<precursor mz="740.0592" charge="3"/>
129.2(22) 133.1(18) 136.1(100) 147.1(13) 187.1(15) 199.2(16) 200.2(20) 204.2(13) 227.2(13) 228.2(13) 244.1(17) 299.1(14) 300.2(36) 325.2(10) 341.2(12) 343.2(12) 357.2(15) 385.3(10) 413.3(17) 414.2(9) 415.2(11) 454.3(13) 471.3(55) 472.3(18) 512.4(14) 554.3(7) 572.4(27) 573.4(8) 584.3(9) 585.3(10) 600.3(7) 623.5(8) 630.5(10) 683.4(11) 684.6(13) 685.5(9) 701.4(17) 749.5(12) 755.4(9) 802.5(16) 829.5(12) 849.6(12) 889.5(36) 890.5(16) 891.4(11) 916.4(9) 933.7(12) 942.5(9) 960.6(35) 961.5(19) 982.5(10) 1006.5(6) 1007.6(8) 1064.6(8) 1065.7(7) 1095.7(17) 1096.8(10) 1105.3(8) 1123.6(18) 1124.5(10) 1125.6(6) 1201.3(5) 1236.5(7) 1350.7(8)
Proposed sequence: ADLLVNEINLYASTETPNLK (near certain, 99%)
Modifications: none
Calculated monoisotopic mass: 2217.1529 Da
Precursor error: +1.3 ppm
Explained intensity: 63%
Protein: CBY1-interacting BAR domain-containing protein 1 (Cibar1, Q8BP22)
Measured neutral mass: 2217.156 Da
Order not fixed by the main ion series: A1-D2, N6-E7, P17-L19
Assigned peaks: y1-H2O = 129.2; imm. Y = 136.1; y1 = 147.1; b2 = 187.1; b3 = 300.2; y3-NH3 = 357.2; a4 = 385.3; b4 = 413.3; y4-NH3 = 454.3; y4 = 471.3; y4 iso1 = 472.3; b5 = 512.4; y5 = 572.4; y5 iso1 = 573.4; y6-H2O = 683.4; y6 = 701.4; b7 = 755.4; y7 = 802.5; y8 = 889.5; y8 iso1 = 890.5; y9-H2O = 942.5; y9 = 960.6; y9 iso1 = 961.5; b9 = 982.5; y18-H2O^2 = 1007.6; b10 = 1095.7; b10 iso1 = 1096.8; y10 = 1123.6; y10 iso1 = 1124.5; y11 = 1236.5; y12 = 1350.7

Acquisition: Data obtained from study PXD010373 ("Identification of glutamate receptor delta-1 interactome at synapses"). Origin (species): Mus musculus. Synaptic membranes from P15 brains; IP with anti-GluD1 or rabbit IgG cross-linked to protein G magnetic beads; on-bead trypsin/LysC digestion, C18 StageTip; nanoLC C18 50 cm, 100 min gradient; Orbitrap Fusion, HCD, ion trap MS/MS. Sample details: strain: Swiss; material: brain synaptic membrane fraction; time: postnatal day 15; extract: immunoprecipitation, on-bead tryptic digest. Proteins were subjected to digestion with trypsin. The measurements used Orbitrap Fusion Lumos as the mass spectrometer and HCD for fragmentation. Fragments were measured at unit resolution, so match them within 0.5 m/z.